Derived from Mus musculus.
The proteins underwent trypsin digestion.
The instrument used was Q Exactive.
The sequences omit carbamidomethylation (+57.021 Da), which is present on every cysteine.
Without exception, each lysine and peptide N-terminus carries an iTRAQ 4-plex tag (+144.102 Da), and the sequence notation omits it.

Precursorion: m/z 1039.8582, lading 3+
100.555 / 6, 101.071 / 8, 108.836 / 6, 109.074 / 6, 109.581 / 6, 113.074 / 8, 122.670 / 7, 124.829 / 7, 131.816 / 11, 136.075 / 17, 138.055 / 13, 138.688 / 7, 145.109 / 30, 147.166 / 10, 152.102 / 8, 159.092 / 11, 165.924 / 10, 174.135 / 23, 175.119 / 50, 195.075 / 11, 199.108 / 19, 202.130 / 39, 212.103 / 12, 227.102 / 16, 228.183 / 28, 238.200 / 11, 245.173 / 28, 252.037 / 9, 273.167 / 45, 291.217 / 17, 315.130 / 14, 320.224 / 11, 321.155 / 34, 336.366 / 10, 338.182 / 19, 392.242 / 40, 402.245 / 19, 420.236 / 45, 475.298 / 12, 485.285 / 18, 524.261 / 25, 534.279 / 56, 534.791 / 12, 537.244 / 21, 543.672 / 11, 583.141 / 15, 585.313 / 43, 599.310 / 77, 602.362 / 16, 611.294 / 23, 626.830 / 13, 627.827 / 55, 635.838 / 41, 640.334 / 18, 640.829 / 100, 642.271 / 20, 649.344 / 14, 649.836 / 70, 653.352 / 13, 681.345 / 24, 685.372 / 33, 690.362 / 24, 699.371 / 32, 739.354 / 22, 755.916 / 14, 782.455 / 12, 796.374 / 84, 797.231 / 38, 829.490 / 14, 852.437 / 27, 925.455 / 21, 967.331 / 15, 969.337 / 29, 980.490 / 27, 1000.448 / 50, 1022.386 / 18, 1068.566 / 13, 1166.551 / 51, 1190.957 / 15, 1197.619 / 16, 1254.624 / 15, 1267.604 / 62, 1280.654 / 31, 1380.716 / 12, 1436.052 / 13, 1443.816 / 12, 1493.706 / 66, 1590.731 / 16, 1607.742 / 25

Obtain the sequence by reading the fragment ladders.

In neutral form, the 3+ precursor at m/z 1039.8582 has a mass of 3116.553 Da.

Starting from water plus a proton (19.018), the y series reads from the C-terminus:
y1 175.119: +156.101 = R
y2 338.182: +163.063 = Y
y3 524.261: +186.079 = W
y4 611.294: +87.033 = S
y5 739.354: +128.060 = Q
y6 852.437: +113.083 = L/I
y7 980.490: +128.053 = Q
y ion 1166.551: +186.061 = a gap that fits W, or A + D, or E + G (order open)
y ion 1267.604: +101.053 = T
y ion 1493.706: +226.102 = a gap that fits E + P (order open)
y ion 1607.742: +114.036 = N
From: last y ion; to: whole peptide (MH+); difference: 1509.82 = an unread stretch

b series, read from the N-terminus, beginning at a proton (1.007):
b1 202.130: +201.123 = G with the terminal +144.10
b2 273.167: +71.037 = A
b3 420.236: +147.069 = F
b4 534.279: +114.043 = N
b5 681.345: +147.066 = F
b6 796.374: +115.029 = D
b7 1068.566: +272.192 = K(+144.10)
b8 1197.619: +129.053 = E

The complement of y 1607.742 lies 313.21 from b 1197.619: an unread stretch

Combined: GAFNFDKE[313.21]N[226.102]T[186.061]QLQSWYR. These steps give only the mass of each gap. L = Leu or Ile.

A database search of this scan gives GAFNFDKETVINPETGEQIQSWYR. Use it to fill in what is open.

313.21 Da is TVI, whose residues add up to 313.200.
226.102 Da is PE, whose residues add up to 226.095.
186.061 Da is GE, whose residues add up to 186.064.
The peptide's calculated mass is 3116.545 Da.

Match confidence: 99%
Annotated peaks:
imm(Q)	101.071
imm(Y)	136.075
tag ion	145.109
imm(W)	159.092
a1	174.135
y1	175.119
PE-28 internal	199.108
b1	202.130
NP internal	212.103
PE internal	227.102
a2	245.173
b2	273.167
GEQ internal	315.130
y2-17	321.155
y2	338.182
a3	392.242
KE internal	402.245
b3	420.236
y3	524.261
b4	534.279
b7^2+	534.791
b8^2+	599.310
KETV internal	602.362
y4	611.294
b9-18^2+	640.829
PETGEQ internal	642.271
NFDK internal	649.344
b9^2+	649.836
a5	653.352
b5	681.345
b10-18^2+	690.362
b10^2+	699.371
y5	739.354
b11^2+	755.916
b6	796.374
y6	852.437
y7	980.490
b7	1068.566
y9	1166.551
b8	1197.619
y10	1267.604
b9-18	1280.654
b10-17	1380.716
y12	1493.706
y13-17	1590.731
y13	1607.742